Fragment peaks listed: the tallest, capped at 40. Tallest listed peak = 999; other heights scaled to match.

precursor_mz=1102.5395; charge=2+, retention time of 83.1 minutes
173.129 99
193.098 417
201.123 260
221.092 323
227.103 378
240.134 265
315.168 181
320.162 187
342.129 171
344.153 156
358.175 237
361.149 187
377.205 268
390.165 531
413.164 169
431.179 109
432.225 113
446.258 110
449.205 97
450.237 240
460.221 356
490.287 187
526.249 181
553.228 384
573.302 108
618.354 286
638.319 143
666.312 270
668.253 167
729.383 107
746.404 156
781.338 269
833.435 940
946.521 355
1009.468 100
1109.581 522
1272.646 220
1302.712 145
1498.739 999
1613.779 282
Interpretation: GTVGYLDPEYYISQQLTEK (confident)
Mods: none | Elemental formula: C100H150N22O34 | Calculated mass: 2203.0685 Da | Error: -1.8 ppm | Share of listed intensity explained: 78% | Cleavages seen: 11 of 18
Fragment matches: y_12 = 1498.739 | y_7 = 833.435 | PEY internal = 390.165 | y_9 = 1109.581 | GY-CO internal = 193.098 | PEYY internal = 553.228 | PE internal = 227.103 | b_5-H2O = 460.221 | y_8 = 946.521 | GY internal = 221.092 | y_5 = 618.354 | y_13 = 1613.779 | PEYYI internal = 666.312 | y_3 = 377.205 | b_3-H2O = 240.134 | TV internal = 201.123 | y_10 = 1272.646 | VGY internal = 320.162 | y_4 = 490.287 | b_4 = 315.168 | DPE internal = 342.129 | y_6 = 746.404 | b_6-H2O = 573.302 | y_6-NH3 = 729.383 | TV-CO internal = 173.129 | GYLD internal = 449.205

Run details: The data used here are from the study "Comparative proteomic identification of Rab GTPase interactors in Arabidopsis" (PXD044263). This one is from Arabidopsis thaliana. Recorded for this sample: strain: Col-0; material: roots; treatment: naphthyl acetic acid; dose: 5 µM; time: 3 days after treatment (17 days growth); medium: 0.3x Murashige and Skoog, 1% sucrose, liquid; extract: anti-GFP co-immunoprecipitation of crosslinked microsomes. Protein cleavage by trypsin. Which instrument? Q Exactive.